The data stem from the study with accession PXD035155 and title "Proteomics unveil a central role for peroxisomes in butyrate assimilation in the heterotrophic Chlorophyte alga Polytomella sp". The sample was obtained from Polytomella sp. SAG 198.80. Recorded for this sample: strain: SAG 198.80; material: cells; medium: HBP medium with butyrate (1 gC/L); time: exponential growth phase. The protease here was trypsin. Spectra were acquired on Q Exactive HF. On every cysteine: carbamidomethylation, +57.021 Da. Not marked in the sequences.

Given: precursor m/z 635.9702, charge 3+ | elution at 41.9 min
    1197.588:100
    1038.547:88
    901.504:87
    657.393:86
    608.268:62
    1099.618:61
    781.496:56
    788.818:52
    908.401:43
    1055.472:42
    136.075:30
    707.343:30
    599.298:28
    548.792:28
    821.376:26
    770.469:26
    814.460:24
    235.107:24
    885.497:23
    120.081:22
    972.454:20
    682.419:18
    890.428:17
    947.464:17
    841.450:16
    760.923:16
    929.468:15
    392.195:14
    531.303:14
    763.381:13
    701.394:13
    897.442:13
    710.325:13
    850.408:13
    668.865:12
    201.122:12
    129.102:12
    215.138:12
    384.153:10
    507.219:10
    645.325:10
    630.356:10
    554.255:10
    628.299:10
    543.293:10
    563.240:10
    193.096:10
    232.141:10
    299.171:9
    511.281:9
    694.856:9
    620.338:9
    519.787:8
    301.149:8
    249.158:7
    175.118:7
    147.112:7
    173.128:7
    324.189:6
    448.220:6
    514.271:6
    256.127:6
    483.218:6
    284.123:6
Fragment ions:
  120.081 immonium F
  129.102 y1-H2O+
  136.075 immonium Y
  147.112 y1+
  193.096 a2+
  301.149 internal SNV
  384.153 b3+
  392.195 y3+
  483.218 b4+
  507.219 y4+
  554.255 b5+
  608.268 y5+
  628.299 y11++
  707.343 y6+
  821.376 y7+
  908.401 y8+
  1055.472 y9+
First choice: GYYVAPTVFSNVTDNMK
Chance of being right: 0.99
Formula: C86H128N20O27S; Monoisotopic mass: 1904.8978 Da; Error: -4.8 ppm; Share of listed intensity explained: 25%; Bonds covered: 12 of 16; Protein match: Aldehyde dehydrogenase domain-containing protein (PPAR00522_LOCUS17301, A0A7S0VE95); Location: 430-446; Precursor neutral mass: 1904.889 Da; Stretches of unproven order: G1-Y3, T7-V8, N15-M16